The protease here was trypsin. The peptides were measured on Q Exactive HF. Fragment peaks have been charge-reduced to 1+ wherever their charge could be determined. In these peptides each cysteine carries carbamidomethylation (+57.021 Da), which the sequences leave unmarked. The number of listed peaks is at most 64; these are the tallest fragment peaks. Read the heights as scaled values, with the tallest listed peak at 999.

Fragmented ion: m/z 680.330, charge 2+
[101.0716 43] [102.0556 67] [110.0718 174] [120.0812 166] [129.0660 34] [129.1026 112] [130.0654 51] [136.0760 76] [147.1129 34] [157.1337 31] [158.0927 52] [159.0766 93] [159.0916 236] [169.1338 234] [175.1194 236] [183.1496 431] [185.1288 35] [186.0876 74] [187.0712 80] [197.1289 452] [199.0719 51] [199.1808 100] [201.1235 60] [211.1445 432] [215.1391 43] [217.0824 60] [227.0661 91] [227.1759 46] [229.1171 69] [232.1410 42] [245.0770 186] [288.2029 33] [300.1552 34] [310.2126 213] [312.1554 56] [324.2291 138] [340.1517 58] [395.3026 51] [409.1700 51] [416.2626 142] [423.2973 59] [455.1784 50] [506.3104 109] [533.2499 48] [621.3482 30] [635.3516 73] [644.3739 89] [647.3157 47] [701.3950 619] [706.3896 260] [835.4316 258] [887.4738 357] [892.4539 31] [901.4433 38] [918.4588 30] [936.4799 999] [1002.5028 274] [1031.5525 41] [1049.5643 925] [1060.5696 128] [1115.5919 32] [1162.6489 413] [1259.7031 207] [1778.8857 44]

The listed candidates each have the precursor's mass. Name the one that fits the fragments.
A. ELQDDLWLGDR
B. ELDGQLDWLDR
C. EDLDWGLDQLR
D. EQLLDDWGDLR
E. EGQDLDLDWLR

The answer is EDLDWGLDQLR, option C.

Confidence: 0.99
Peak identities: immonium Q 101.07, a1 102.06, y1-NH3 158.09, immonium W 159.09, y1 175.12, a2 217.08, b2-H2O 227.07, b2 245.08, y2 288.20, b3-H2O 340.15, y3 416.26, b4-H2O 455.18, y5 644.37, y6 701.40, y7 887.47, y8 1002.50, y9 1115.59